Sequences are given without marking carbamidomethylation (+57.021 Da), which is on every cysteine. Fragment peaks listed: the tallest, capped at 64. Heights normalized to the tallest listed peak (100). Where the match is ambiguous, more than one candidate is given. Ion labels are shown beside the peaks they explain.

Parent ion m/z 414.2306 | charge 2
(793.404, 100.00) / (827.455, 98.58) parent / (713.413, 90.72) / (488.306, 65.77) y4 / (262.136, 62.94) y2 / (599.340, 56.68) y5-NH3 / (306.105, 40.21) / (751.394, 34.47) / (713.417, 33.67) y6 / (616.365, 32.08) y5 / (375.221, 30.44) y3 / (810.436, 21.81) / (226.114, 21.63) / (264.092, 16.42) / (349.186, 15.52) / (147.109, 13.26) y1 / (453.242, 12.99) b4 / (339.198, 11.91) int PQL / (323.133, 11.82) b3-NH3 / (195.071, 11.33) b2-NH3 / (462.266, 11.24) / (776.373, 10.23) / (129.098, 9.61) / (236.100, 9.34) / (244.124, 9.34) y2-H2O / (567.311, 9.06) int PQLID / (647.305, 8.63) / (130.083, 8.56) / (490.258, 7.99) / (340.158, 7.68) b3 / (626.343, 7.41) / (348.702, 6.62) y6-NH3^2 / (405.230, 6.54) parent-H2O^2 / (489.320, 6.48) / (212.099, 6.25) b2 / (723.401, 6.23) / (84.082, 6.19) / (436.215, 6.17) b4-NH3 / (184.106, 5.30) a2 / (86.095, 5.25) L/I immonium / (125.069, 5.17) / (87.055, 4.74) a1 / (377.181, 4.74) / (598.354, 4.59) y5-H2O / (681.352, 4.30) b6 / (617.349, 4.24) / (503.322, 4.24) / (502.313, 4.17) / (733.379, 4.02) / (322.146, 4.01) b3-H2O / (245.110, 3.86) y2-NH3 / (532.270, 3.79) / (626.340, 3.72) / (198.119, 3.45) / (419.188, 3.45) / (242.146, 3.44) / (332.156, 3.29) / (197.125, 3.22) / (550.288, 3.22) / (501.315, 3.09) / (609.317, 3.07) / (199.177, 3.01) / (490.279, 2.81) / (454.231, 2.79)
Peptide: NPQLIDK
Match probability: 99%
Alternative assignments: -
Modifications: none
Elemental formula: C36H62N10O12
Monoisotopic mass: 826.4549 Da
Precursor mass error: -9.9 ppm
Share of listed intensity explained: 51%
Bond coverage: 6 of 6
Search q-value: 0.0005
Neutral mass: 826.447 Da

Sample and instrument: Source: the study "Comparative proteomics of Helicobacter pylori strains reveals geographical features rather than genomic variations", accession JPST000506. Sample conditions: organism: Helicobacter pylori. The proteins had been digested by trypsin.